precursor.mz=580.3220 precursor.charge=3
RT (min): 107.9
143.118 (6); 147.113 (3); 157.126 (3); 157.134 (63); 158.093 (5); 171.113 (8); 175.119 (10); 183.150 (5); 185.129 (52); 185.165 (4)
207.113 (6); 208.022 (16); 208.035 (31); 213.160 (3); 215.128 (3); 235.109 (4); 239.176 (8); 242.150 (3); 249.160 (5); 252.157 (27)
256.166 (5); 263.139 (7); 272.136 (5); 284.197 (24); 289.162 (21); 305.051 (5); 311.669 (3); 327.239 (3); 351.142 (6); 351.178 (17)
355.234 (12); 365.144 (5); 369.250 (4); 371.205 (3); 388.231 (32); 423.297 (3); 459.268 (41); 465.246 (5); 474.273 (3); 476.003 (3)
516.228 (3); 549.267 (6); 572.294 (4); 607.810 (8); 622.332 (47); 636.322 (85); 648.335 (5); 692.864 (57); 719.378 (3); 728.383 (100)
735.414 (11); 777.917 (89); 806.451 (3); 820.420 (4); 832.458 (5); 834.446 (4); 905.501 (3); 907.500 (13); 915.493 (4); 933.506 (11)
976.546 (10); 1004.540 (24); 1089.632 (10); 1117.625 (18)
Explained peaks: y(1) 175.119 | y(3) 289.162 | y(4) 388.231 | y(5) 459.268 | y(6) 622.332 | y(6)++ 311.669 | y(7) 735.414 | y(8) 806.451 | y(9) 907.500 | y(11)++ 572.294 | y(12)++ 607.810 | y(13)++ 636.322 | y(14)++ 692.864 | y(15)++ 728.383 | y(16)++ 777.917 | b(2) 185.129 | b(3) 284.197 | b(4) 355.234 | b(9) 832.458 | b(10) 933.506 | b(11) 1004.540 | b(12) 1117.625 | y(1)-NH3 158.093 | y(3)-NH3 272.136 | y(4)-NH3 371.205 | y(15)-H2O++ 719.378 | b(10)-H2O 915.493 | a(2) 157.134 | a(4) 327.239 | a(11) 976.546 | a(12) 1089.632 | int VA-CO 143.118 | int VA 171.113 | int LV-CO 185.165 | int YA-CO 207.113 | int LV 213.160 | int YA 235.109 | int ALG 242.150 | int GAVD(+21.98) 365.144
First choice: ALVALGAVDTALYAVGGR plus a sodium ion in place of a proton (+21.982 Da), site not determined
How sure: fairly high, 90%
Precursor neutral mass: 1737.944 Da

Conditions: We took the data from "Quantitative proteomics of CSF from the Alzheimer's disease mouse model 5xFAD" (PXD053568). Sample origin: Mus musculus. Conditions of this sample: material: cerebrospinal fluid. Proteolysis: trypsin. Instrument used: Q Exactive HF. Fragmentation used: HCD.